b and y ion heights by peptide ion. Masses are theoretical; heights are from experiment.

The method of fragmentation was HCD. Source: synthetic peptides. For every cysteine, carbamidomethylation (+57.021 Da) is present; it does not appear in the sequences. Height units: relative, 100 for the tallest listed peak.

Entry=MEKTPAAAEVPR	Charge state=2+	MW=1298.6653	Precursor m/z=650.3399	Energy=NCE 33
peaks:
175.119 ... 2 y1
261.090 ... 7 b2
272.172 ... 7 y2
371.240 ... 5 y3
389.185 ... 9 b3
405.727 ... 9 y8 2+
456.251 ... 1 y9 2+
490.233 ... 30 b4
500.283 ... 2 y4
520.298 ... 6 y10 2+
571.320 ... 4 y5
584.820 ... 1 y11 2+
642.357 ... 6 y6
713.394 ... 5 y7
810.447 ... 100 y8
911.495 ... 23 y9
929.440 ... 1 b9
1039.589 ... 5 y10

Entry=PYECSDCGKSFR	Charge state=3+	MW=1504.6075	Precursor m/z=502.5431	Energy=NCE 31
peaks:
175.119 ... 17 y1
261.123 ... 32 b2
269.161 ... 3 y4 2+
297.672 ... 5 y5 2+
322.187 ... 11 y2
377.687 ... 55 y6 2+
390.166 ... 14 b3
409.219 ... 57 y3
435.200 ... 8 y7 2+
478.716 ... 22 y8 2+
537.314 ... 13 y4
558.732 ... 98 y9 2+
594.336 ... 39 y5
623.253 ... 91 y10 2+
637.229 ... 2 b5
704.785 ... 100 y11 2+
752.256 ... 12 b6
754.366 ... 31 y6
869.393 ... 17 y7
956.425 ... 33 y8
1116.456 ... 22 y9
1245.499 ... 3 y10

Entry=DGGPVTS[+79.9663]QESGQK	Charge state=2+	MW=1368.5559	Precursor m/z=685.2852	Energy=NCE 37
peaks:
147.113 ... 44 y1
173.056 ... 54 b2
230.077 ... 34 b3
275.171 ... 14 y2
327.130 ... 99 b4
332.193 ... 48 y3
419.225 ... 100 y4
426.198 ... 20 b5
527.246 ... 16 b6
548.267 ... 44 y5
570.750 ... 13 y10 2+
627.772 ... 12 y12 2+
676.326 ... 50 y6
843.324 ... 34 y7
944.372 ... 23 y8
1043.441 ... 18 y9